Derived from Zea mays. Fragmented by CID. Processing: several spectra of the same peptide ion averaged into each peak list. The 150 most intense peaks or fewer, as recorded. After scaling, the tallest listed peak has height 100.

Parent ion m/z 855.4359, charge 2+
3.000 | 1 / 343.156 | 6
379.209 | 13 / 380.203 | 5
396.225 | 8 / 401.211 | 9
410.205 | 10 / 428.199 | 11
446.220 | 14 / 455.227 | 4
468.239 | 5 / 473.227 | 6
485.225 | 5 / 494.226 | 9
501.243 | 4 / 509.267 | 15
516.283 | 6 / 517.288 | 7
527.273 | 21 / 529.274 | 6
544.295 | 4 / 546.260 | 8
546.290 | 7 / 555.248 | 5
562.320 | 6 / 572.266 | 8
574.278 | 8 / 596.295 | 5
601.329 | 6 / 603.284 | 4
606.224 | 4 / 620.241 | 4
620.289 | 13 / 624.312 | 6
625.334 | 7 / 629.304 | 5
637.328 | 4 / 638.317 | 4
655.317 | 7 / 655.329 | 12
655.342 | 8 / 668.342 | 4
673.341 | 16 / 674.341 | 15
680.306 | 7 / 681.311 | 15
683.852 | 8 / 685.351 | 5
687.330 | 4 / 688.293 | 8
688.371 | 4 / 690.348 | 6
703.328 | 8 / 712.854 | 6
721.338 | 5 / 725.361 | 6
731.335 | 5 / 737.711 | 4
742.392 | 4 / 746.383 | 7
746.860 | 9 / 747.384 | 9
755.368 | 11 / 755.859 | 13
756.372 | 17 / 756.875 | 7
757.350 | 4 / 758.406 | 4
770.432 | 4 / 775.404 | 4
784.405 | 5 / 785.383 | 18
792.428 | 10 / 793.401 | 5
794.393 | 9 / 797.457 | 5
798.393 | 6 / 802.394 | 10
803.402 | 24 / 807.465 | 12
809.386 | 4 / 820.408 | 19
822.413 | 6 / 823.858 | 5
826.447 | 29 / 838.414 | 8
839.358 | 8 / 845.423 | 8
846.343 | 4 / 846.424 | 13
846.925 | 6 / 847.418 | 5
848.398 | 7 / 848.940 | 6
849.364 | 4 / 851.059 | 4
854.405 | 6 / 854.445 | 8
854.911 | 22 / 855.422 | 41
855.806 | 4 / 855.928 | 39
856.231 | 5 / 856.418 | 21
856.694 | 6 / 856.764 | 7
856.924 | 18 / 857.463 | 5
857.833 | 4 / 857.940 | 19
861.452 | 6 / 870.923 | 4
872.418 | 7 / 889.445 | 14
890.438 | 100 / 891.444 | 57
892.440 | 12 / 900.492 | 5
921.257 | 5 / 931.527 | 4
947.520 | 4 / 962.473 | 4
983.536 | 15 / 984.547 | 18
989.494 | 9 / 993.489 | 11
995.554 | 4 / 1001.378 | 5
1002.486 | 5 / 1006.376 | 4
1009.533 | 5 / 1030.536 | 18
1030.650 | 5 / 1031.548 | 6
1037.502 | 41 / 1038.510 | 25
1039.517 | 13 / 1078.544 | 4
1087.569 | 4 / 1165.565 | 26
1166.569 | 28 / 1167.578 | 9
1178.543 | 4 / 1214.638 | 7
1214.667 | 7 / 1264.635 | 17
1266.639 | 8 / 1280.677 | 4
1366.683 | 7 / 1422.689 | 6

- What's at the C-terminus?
  Arginine [R].

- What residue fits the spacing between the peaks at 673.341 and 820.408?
  gap=147.067; residue=phenylalanine (F); residue mass=147.068

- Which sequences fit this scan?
  TVSGTVQFPLWDGFR (0.99)

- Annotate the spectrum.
  y3: 379.21
y4: 494.23
y5: 680.31
y6: 793.40
y7: 890.44
y8: 1037.50
y9: 1165.57
y10: 1264.64
y12: 1422.69
y13 2+: 755.37
b5: 446.22
b7: 673.34
b8: 820.41
b10: 1030.54
y7-H2O: 872.42
y9-H2O 2+: 574.28
y10-NH3 2+: 624.31
y12-NH3 2+: 703.33
y13-NH3 2+: 746.86
b5-H2O: 428.20
b6-H2O: 527.27
b7-H2O: 655.34
b8-H2O: 802.39
parent-H2O 2+: 846.42
parent 2+: 855.42
y13 2+ 13C: 755.86
y13 2+ 13C2: 756.37
y13 2+ 13C3: 756.88
parent-H2O 2+ 13C: 846.93
parent-H2O 2+ 13C2: 847.42
parent 2+ 13C: 855.93
parent 2+ 13C2: 856.42
parent 2+ 13C3: 856.92
y7 13C: 891.44
y7 13C2: 892.44
b10 13C: 1031.55
y8 13C: 1038.51
y8 13C2: 1039.52
y9 13C: 1166.57
y9 13C2: 1167.58